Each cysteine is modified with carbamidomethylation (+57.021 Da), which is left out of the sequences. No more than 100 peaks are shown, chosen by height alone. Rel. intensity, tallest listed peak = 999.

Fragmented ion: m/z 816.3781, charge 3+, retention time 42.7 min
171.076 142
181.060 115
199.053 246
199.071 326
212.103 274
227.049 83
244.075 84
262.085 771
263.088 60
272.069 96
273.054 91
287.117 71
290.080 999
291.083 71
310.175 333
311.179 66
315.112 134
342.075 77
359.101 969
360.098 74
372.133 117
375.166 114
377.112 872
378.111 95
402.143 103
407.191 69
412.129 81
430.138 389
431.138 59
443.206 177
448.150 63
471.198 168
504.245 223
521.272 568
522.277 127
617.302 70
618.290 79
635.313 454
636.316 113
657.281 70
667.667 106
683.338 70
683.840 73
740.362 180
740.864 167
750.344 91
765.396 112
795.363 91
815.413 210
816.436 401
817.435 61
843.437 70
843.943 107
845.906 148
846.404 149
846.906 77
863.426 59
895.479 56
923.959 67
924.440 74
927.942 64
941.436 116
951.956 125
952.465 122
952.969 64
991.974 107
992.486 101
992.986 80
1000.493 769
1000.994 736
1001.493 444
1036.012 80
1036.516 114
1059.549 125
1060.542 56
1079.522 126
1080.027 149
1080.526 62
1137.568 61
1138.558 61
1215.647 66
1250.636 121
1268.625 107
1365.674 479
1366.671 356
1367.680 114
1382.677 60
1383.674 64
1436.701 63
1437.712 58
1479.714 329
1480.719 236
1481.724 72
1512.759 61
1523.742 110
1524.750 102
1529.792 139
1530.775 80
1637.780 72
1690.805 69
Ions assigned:
internal NP: 212.10
a2: 262.09
a2 isotope: 263.09
b2-H2O: 272.07
b2: 290.08
b2 isotope: 291.08
y2: 310.18
y2 isotope: 311.18
internal PGC: 315.11
b3-H2O: 359.10
internal PGCG: 372.13
internal PNY: 375.17
b3: 377.11
b3 isotope: 378.11
y3-NH3: 407.19
b4-H2O: 430.14
b4-H2O isotope: 431.14
b4: 448.15
y4-NH3: 504.25
y4: 521.27
y4 isotope: 522.28
y5-NH3: 618.29
y5: 635.31
y5 isotope: 636.32
internal PGCGVW: 657.28
y6: 750.34
y12++: 765.40
y14++: 843.44
y14++ isotope: 843.94
y7: 863.43
y16++: 951.96
y16++ isotope: 952.47
y16++ 2nd isotope: 952.97
y17-NH3++: 991.97
y17++: 1000.49
y17++ isotope: 1000.99
y17++ 2nd isotope: 1001.49
y18++: 1036.01
y18++ isotope: 1036.52
y9: 1059.55
y19++: 1079.52
y19++ isotope: 1080.03
y19++ 2nd isotope: 1080.53
y10: 1215.65
y12-NH3: 1512.76
y12: 1529.79
Ranked matches:
- CESAPGCGVWQRPVIDNPNYK: very high, 99%
Modifications: only the fixed ones
Elemental formula: C105H159N31O33S2
Theoretical neutral mass: 2446.1158 Da
Backbone bonds with an ion: 13 of 20
Protein match: Calnexin (CANX, P27824)
Location: 360-380
Observed mass: 2446.112 Da
Stretches of unproven order: C1-E2, G6-C7, G8-V9, W10-Q11, P13-V14, P18-N19, Y20-K21

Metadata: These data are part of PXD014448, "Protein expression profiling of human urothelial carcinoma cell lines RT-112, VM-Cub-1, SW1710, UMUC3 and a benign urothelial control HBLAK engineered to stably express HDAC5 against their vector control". Organism of origin: Homo sapiens. Sample conditions: strain: SW1710; material: cultured cells; genotype: HDAC5 overexpression (lentiviral); health: urothelial carcinoma; medium: DMEM GlutaMAX with 10% fetal calf serum. Digestion: trypsin. Which instrument and fragmentation? Q Exactive and HCD.